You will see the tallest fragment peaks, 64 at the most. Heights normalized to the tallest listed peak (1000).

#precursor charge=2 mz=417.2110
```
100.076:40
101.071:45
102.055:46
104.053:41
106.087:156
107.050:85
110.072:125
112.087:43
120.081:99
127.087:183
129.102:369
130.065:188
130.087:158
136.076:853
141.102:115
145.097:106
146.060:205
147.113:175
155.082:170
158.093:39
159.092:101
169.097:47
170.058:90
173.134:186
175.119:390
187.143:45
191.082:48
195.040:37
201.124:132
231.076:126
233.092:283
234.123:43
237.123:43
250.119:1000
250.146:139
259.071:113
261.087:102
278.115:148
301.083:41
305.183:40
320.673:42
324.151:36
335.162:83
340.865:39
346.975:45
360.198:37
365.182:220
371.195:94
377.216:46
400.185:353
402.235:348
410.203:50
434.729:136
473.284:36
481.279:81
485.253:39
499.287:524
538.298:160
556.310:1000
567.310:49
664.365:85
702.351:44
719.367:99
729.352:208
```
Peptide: NYGPPGTK
P(correct): 99%
Chemical formula: C37H56N10O12
Calculated mass: 832.4079 Da
Backbone bonds with an ion: 6 of 7
From protein: Dynein axonemal heavy chain 17 (DNAH17, Q9UFH2)
Protein positions: 2508-2515
Organism: Homo sapiens
Observed mass: 832.407 Da
Residues the ladder does not order: G6-T7
Peak identities:
127.09 internal GP-CO
129.10 y1-H2O
130.09 y1-NH3
136.08 immonium Y
147.11 y1
155.08 internal GP
250.12 a2
250.15 y5²⁺
261.09 b2-NH3
278.12 b2
305.18 y3
402.24 y4
481.28 y5-H2O
499.29 y5
538.30 y6-H2O
556.31 y6
702.35 y7-NH3
719.37 y7

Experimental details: Organism: Homo sapiens. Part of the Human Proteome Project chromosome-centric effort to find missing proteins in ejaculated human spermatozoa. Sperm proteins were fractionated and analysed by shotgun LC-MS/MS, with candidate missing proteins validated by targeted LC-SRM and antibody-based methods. Recorded for this sample: material: ejaculated spermatozoa. The proteins were cleaved with trypsin. Ions fragmented via HCD.